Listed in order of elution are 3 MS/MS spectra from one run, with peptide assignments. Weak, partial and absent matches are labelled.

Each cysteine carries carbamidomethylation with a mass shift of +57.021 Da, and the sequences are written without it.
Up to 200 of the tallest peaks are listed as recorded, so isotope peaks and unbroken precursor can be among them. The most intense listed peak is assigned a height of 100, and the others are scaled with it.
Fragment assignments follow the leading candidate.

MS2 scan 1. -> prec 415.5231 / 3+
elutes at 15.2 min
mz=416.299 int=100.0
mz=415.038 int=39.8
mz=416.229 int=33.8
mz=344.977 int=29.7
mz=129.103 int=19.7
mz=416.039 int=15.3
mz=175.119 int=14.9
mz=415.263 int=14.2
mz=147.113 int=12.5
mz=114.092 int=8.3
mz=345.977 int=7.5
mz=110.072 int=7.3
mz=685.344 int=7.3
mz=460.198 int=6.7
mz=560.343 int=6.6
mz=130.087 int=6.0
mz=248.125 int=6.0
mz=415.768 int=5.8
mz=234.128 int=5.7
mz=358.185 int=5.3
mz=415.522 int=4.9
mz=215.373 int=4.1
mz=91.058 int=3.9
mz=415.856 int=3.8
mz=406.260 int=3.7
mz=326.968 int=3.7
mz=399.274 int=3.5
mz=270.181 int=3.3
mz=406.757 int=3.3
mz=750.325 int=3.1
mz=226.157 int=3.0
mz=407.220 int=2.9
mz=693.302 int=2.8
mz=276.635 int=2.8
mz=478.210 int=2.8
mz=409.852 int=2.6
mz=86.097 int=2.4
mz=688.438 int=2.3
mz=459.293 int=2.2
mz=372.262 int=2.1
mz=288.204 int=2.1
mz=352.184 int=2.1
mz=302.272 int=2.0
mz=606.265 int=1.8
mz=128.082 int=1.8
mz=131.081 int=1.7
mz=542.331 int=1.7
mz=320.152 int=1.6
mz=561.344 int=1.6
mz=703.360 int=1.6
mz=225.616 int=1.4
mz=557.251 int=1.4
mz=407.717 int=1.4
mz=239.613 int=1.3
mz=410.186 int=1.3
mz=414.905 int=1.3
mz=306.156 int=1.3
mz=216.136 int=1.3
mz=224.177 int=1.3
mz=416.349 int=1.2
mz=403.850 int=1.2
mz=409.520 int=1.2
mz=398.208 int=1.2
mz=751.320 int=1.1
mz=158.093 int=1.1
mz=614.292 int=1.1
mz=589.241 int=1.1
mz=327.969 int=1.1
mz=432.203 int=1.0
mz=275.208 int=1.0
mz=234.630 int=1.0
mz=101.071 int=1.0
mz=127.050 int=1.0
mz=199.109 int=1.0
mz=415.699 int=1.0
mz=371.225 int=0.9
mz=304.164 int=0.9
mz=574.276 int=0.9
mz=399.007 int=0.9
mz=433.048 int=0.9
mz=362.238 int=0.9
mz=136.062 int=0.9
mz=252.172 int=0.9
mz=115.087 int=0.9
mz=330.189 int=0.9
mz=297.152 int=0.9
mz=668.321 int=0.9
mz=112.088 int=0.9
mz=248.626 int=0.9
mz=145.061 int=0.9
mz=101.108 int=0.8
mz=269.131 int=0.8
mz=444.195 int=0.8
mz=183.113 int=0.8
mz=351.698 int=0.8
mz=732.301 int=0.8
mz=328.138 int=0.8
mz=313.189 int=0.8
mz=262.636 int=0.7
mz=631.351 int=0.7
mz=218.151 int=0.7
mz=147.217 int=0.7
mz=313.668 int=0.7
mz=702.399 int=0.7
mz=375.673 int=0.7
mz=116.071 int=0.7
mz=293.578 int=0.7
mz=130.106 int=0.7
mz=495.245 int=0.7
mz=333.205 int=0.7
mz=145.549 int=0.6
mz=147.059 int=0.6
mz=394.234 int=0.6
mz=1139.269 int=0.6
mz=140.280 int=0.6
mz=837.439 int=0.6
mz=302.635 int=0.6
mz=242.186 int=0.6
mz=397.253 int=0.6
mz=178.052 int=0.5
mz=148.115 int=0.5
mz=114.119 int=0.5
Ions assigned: 175.119 is y(1) | 110.072 is imm(H) | 460.198 is y(3)-H2O | 248.125 is b(4)^2 | 358.185 is b(3) | 415.522 is parent^3 | 415.856 is parent^3+i | 750.325 is y(6) | 693.302 is y(5) | 276.635 is b(5)^2 | 478.210 is y(3) | 409.852 is parent-NH3^3 | 606.265 is y(4) | 320.152 is b(6)^2 | 239.613 is b(4)-NH3^2 | 410.186 is parent-NH3^3+i | 409.520 is parent-H2O^3 | 158.093 is y(1)-NH3 | 589.241 is y(4)-NH3 | 101.071 is imm(Q) | 330.189 is a(3) | 112.088 is imm(R-NH3) | 248.626 is b(4)^2+i | 444.195 is y(7)^2 | 375.673 is b(7)-NH3^2 | 495.245 is b(4)
Proposed peptide: RSNHGSQCE(me)R, 0.75; alternatively RSNHGSQCER(me), 0.05
The peaks do not settle the modification site.

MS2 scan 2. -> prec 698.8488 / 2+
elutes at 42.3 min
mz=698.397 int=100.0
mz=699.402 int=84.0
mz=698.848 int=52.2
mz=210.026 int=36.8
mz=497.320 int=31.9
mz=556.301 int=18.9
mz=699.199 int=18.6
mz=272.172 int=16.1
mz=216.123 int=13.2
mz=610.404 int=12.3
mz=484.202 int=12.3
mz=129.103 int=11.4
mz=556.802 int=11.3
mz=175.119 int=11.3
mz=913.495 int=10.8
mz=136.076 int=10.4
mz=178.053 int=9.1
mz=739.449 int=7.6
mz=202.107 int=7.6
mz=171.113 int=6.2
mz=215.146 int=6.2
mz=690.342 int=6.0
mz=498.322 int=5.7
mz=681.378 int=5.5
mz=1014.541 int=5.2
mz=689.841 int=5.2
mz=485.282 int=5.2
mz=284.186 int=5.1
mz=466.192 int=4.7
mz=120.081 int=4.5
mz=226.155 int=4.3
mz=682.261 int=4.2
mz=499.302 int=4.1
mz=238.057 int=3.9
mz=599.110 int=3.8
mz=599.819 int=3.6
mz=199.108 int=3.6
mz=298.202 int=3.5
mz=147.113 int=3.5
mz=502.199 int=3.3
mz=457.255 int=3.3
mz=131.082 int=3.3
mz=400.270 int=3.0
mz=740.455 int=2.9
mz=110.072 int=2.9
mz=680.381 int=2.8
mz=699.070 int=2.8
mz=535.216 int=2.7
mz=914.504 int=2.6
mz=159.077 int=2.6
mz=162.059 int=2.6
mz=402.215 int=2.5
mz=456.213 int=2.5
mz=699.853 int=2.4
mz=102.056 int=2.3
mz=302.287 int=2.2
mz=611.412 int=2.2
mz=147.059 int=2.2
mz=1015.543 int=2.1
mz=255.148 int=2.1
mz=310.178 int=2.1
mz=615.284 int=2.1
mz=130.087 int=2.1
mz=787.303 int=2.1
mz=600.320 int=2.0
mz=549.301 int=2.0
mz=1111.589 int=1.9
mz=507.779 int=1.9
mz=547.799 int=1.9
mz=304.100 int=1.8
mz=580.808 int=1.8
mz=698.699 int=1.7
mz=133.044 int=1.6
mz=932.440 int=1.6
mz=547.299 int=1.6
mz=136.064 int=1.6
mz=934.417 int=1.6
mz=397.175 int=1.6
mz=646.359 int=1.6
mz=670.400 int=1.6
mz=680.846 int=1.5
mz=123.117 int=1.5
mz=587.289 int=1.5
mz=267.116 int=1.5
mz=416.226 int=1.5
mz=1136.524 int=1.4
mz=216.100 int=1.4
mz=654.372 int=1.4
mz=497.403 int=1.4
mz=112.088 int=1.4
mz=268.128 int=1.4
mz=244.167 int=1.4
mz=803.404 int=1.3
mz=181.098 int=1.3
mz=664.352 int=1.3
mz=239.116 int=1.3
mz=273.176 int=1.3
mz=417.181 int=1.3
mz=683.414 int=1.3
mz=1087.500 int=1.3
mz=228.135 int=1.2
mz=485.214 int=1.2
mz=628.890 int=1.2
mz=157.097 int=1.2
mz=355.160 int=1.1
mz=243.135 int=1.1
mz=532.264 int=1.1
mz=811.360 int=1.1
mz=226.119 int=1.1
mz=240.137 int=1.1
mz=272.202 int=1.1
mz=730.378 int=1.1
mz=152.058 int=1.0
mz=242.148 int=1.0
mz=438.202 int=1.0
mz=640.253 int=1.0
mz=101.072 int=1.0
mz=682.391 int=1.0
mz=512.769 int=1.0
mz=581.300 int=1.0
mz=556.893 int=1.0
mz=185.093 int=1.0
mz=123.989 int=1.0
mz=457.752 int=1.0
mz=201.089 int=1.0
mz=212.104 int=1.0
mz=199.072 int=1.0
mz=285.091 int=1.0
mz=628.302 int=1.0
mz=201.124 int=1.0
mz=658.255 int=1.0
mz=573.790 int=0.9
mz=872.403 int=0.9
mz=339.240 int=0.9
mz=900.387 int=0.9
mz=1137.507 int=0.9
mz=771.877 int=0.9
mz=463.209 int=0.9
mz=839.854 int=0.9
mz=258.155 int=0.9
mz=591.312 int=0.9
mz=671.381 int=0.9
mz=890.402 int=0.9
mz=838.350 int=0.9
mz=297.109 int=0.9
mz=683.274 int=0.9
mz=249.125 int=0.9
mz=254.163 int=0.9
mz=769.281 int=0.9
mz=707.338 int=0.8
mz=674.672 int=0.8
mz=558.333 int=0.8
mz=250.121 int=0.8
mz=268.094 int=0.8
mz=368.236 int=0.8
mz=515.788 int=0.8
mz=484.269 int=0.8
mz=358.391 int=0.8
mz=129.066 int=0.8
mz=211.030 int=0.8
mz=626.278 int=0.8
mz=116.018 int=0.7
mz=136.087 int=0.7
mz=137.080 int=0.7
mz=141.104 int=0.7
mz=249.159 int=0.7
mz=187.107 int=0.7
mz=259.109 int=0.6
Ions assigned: 698.848 is parent^2 | 497.320 is y(4) | 556.301 is y(9)^2 | 272.172 is y(2) | 610.404 is y(5) | 484.202 is b(5) | 556.802 is y(9)^2+i | 175.119 is y(1) | 913.495 is y(7) | 690.342 is parent-NH3^2 | 498.322 is y(4)+i | 1014.541 is y(8) | 689.841 is parent-H2O^2 | 466.192 is b(5)-H2O | 599.819 is y(10)^2 | 502.199 is internal PTCE(me) | 457.255 is y(7)^2 | 400.270 is y(3) | 914.504 is y(7)+i | 456.213 is a(5) | 611.412 is y(5)+i | 1015.543 is y(8)+i | 255.148 is y(2)-NH3 | 615.284 is internal PTCE(me)L | 787.303 is b(7) | 600.320 is y(10)^2+i | 1111.589 is y(9) | 507.779 is y(8)^2 | 547.799 is y(9)-H2O^2+i | 133.044 is imm(C(cam)) | 547.299 is y(9)-H2O^2 | 112.088 is imm(R-NH3) | 273.176 is y(2)+i | 417.181 is internal CE(me)L | 101.072 is imm(Q) | 457.752 is y(7)^2+i | 199.072 is b(2) | 339.240 is internal LPK | 900.387 is b(8) | 591.312 is y(10)-NH3^2 | 254.163 is y(2)-H2O | 769.281 is b(7)-H2O | 268.094 is b(3)-H2O | 368.236 is y(6)-H2O^2
Proposed peptide: (pyro)-QSSPTCE(me)LPKPR, 0.45

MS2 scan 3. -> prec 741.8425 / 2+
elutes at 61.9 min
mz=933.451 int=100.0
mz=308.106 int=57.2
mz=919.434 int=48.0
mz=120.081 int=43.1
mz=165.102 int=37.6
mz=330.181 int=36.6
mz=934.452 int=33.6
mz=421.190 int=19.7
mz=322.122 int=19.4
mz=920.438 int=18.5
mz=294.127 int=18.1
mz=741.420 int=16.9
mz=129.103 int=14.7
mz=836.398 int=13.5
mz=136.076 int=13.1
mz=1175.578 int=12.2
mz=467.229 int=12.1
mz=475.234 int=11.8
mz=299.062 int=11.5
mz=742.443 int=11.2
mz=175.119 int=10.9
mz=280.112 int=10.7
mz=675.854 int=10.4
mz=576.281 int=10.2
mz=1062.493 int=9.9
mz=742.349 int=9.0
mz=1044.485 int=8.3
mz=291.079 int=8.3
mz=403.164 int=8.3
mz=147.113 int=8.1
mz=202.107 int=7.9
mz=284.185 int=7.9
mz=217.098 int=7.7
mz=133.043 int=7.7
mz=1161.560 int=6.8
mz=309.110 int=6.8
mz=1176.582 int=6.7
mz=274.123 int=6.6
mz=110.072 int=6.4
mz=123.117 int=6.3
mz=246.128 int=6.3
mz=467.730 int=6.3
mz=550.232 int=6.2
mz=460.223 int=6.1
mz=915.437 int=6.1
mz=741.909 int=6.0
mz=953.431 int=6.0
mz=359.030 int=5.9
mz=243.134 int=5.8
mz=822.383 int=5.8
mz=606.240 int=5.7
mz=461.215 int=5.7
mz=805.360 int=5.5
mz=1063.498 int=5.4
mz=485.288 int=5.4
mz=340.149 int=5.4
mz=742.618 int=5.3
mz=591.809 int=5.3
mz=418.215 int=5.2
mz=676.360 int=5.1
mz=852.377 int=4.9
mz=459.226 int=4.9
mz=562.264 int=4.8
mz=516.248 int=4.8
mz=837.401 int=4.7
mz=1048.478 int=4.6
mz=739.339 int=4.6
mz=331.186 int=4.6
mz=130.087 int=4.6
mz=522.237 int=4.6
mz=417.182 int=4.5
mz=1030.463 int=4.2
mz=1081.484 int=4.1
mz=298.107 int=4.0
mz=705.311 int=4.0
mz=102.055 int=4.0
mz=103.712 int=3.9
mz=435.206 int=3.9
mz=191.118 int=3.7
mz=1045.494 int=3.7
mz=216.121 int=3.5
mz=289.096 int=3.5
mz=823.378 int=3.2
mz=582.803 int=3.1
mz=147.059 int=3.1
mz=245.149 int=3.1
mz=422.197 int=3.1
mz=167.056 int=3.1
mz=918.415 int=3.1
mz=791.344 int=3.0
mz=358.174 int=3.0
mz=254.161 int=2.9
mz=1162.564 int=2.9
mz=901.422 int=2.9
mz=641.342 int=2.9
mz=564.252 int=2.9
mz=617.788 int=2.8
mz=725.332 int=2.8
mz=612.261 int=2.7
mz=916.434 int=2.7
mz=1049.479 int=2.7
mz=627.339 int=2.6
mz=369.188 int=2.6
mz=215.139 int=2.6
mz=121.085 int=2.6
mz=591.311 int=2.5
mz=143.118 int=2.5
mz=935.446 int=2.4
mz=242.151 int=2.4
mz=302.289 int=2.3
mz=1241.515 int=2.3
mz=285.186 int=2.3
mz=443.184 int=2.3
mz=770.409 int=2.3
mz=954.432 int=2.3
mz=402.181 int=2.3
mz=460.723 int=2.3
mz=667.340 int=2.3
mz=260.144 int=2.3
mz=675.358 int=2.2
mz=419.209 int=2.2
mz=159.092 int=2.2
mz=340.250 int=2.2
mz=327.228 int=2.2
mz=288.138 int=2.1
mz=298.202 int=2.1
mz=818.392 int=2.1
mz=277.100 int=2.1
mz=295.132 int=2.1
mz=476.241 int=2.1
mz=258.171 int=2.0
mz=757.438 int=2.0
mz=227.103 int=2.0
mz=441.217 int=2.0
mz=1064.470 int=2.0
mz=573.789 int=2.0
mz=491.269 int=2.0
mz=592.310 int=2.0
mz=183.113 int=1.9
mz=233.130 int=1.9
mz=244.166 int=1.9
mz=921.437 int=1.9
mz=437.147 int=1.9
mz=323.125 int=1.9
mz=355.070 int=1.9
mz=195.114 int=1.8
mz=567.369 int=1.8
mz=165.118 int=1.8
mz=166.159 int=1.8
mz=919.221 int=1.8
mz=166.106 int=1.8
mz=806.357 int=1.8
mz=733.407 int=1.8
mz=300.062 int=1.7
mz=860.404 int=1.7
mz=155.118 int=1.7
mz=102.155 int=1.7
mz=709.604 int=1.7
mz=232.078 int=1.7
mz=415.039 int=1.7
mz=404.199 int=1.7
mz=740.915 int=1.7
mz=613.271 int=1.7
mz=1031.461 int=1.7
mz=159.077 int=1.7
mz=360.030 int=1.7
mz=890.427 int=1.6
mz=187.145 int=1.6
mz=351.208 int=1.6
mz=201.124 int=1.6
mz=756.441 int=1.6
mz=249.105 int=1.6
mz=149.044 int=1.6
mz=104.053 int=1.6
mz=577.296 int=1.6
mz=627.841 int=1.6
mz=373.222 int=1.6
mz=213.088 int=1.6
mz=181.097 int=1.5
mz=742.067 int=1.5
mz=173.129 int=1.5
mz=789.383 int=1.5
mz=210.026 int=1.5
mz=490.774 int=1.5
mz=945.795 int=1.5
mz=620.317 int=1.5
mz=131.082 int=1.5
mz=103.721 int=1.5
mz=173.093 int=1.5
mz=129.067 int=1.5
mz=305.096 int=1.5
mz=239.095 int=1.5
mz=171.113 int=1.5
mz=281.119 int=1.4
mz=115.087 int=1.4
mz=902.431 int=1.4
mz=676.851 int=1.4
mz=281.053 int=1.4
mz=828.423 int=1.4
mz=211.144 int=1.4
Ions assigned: none made
Proposed peptide: no reliable match

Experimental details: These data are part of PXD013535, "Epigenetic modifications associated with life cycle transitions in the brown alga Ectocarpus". Source species: Ectocarpus siliculosus. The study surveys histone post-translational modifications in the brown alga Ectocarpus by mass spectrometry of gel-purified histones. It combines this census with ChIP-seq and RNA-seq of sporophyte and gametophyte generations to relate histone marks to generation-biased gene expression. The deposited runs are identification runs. Histones acid-extracted from isolated nuclei, TCA-precipitated, separated on 14% SDS-PAGE; bands excised and digested with trypsin/LysC (or chymotrypsin, ArgC, elastase); nanoLC-MS/MS on Q Exactive HF-X or TripleTOF 6600, Mascot search. Sample conditions: strain: Ec32; material: histones from isolated nuclei; extract: acid-extracted histones, SDS-PAGE gel band, protease digest. The proteins were cleaved with trypsin. Peptides were fragmented with HCD and the spectra were recorded on Q Exactive HF-X.